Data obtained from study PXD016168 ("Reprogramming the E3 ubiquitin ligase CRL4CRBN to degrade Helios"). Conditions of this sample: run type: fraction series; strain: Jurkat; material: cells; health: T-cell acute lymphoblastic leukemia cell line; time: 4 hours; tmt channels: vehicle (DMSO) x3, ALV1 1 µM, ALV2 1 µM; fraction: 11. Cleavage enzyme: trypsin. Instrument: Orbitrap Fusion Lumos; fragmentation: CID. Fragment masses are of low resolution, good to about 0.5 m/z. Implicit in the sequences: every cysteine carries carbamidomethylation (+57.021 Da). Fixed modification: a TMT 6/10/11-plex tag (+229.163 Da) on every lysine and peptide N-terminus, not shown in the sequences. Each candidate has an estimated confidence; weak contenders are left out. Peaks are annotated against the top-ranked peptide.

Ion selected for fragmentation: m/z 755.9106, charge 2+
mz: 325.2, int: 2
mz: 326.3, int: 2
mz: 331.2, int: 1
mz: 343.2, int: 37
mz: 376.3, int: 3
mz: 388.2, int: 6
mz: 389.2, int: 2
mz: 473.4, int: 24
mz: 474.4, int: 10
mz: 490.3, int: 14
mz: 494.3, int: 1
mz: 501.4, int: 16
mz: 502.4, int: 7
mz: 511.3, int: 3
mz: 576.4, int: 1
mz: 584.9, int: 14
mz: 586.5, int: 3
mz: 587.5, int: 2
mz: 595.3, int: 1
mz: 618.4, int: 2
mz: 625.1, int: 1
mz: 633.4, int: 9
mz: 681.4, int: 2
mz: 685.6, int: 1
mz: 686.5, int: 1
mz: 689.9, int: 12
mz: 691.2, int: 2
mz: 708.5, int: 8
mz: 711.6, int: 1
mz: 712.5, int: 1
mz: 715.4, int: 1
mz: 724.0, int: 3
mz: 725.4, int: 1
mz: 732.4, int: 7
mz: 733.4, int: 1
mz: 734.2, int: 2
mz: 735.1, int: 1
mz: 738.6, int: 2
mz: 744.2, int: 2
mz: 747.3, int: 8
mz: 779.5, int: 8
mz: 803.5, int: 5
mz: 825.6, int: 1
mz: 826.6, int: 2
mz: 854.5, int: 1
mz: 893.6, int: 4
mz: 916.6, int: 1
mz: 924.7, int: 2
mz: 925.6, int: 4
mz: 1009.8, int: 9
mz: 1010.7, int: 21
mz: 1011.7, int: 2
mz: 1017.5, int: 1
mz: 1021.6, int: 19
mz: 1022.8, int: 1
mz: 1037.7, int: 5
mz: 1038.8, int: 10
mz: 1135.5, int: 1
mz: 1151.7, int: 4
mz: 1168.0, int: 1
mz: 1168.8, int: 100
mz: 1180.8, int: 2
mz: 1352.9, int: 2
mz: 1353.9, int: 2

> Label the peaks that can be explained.
y3	343.2
y4	490.3
y5	618.4
y6	732.4
y7	803.5
b4	708.5
b5	779.5
b6	893.6
b7	1021.6
b8	1168.8
y4-NH3	473.4
b8-NH3	1151.7
y4-NH3 13C	474.4
y6 13C	733.4
b7 13C	1022.8

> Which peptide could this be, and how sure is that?
TYTIANQFPLN
Reliability: 99%
Not ruled out: none in contention

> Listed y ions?
y3, y4, y5, y6 and y7.

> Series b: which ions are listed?
b4, b5, b6, b7 and b8.

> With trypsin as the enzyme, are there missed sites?
Zero.